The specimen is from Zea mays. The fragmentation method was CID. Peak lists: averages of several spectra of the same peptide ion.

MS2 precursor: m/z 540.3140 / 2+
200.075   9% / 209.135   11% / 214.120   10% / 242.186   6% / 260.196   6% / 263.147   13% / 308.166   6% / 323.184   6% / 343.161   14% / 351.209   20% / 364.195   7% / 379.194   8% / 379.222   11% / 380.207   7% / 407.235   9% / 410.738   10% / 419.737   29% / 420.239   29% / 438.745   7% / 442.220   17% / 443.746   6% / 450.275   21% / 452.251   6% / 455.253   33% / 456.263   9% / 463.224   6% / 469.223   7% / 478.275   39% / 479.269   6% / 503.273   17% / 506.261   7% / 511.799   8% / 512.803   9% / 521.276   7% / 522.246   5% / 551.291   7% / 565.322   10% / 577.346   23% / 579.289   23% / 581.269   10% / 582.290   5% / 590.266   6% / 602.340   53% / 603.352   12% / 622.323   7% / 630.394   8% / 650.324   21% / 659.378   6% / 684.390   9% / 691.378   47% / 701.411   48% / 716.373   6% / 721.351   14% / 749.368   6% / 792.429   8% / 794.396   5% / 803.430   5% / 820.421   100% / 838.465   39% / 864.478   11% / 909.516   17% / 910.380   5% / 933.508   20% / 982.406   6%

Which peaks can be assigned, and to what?
260.196 [y2 +IK]; 503.273 [y4 +NE]; 602.340 [y5 +V]; 701.411 [y6 +V]; 351.209 [y6++]; 838.465 [y7 +H]; 419.737 [y7++]; 909.516 [y8 +A]; 455.253 [y8++]; 511.799 [y9++ +L]; 379.194 [b4]; 478.275 [b5 +V]; 577.346 [b6 +V]; 691.378 [b7 +N]; 820.421 [b8 +E]; 933.508 [b9 +I]; 242.186 [y2-H2O]; 684.390 [y6-NH3]; 410.738 [y7-H2O++]; 450.275 [a5]; 792.429 [a8]; 214.120 [internal-VN]; 308.166 [internal-AHV]; 343.161 [internal-VNE]; 407.235 [internal-AHVV]; 442.220 [internal-VVNE]; 420.239 [y7++ isotope]; 603.352 [y5 isotope]

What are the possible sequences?
GLAHVVNEIK, 99%

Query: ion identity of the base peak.
m/z 820.421 is due to b8, that is, the first 8 residues (GLAHVVNE), charge 1+.

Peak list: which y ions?
y2, y4, y5, y6, y7, y8 and y9.